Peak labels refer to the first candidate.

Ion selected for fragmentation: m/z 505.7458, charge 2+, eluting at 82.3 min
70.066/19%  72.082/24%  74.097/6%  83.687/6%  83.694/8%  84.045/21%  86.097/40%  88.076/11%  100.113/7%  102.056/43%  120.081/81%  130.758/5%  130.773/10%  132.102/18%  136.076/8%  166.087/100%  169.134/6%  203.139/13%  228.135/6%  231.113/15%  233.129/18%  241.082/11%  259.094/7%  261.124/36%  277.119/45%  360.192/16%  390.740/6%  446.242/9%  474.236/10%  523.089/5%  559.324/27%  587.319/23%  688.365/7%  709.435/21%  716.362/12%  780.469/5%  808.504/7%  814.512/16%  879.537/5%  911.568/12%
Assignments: 166.087 y1 +F, 261.124 b2 +PY, 360.192 b3 +V, 474.236 b5 +GG, 587.319 b6 +L, 716.362 b7 +E, 277.119 y2-H2O, 233.129 a2, 446.242 a5, 559.324 a6, 688.365 a7, 228.135 internal-GGL, 241.082 internal-EE-H2O, 259.094 internal-EE, 70.066 imm P, 72.082 imm V, 84.045 imm E-H2O, 86.097 imm L/I, 102.056 imm E, 120.081 imm F, 136.076 imm Y
Rank 1: PYVGGLEEF, 0.99
Modified residues: none; Molecular formula: C48H67N9O15; Bonds covered: 6 of 8; Source protein: Telomerase protein component 1 (TEP1, Q99973); Position in protein: 1087-1095; Taxon: Homo sapiens

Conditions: Material from Homo sapiens was analysed. Peptides analyzed as is, no protease digest. MS/MS acquired on Q Exactive HF.